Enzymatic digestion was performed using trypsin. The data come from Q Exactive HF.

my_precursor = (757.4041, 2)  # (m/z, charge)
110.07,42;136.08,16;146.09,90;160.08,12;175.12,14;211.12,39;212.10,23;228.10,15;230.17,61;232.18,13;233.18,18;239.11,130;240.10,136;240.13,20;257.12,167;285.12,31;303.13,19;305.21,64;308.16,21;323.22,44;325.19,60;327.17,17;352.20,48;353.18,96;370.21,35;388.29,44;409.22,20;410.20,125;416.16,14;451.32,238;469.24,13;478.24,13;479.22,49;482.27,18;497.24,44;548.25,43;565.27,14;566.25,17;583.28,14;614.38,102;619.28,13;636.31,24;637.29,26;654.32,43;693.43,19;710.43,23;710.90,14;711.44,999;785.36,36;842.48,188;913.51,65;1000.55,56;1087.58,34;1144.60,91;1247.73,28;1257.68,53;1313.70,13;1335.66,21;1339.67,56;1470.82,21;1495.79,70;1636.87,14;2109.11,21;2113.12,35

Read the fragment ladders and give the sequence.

The neutral mass is 1512.794 Da for the 2+ precursor at m/z 757.4041.

y series, C-terminal end first, starting from the mass of water plus a proton (19.018):
y1 451.32: +432.30 = K(+304.21)
y2 614.38: +163.06 = Y
y3 711.44: +97.06 = P
y4 842.48: +131.04 = M
y5 913.51: +71.03 = A
y6 1000.55: +87.04 = S
y7 1087.58: +87.03 = S
y8 1144.60: +57.02 = G
y9 1257.68: +113.08 = L/I
Difference between MH+ and the last y ion: 256.12 = tentatively Q + Q

b series, read from the N-terminus, beginning at a proton (1.007):
b2 257.12: +256.11 = tentatively Q + Q
b3 370.21: +113.09 = L/I

From these steps alone: <256.11>LGSSAMPYK[+304.2071]. Mass does not tell L from I, so L stands for either.

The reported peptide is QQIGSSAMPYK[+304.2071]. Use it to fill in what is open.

- QQ: calculated 256.117, observed 256.11
Peptide mass: 1512.793 Da (calculated).

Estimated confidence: 0.99
Fragment annotation:
- 451.32: y(1) +K[+304.2071]
- 614.38: y(2) +Y
- 711.44: y(3) +P
- 842.48: y(4) +M
- 913.51: y(5) +A
- 1000.55: y(6) +S
- 1087.58: y(7) +S
- 1144.60: y(8) +G
- 1257.68: y(9) +I
- 257.12: b(2) +QQ
- 370.21: b(3) +I
- 693.43: y(3)-H2O
- 239.11: b(2)-H2O
- 240.10: b(2)-NH3
- 352.20: b(3)-H2O
- 353.18: b(3)-NH3
- 409.22: b(4)-H2O
- 410.20: b(4)-NH3
- 497.24: b(5)-NH3
- 583.28: b(6)-H2O
- 654.32: b(7)-H2O
- 785.36: b(8)-H2O
- 303.13: internal-GSSA
- 136.08: immonium Y
- 305.21: intact tag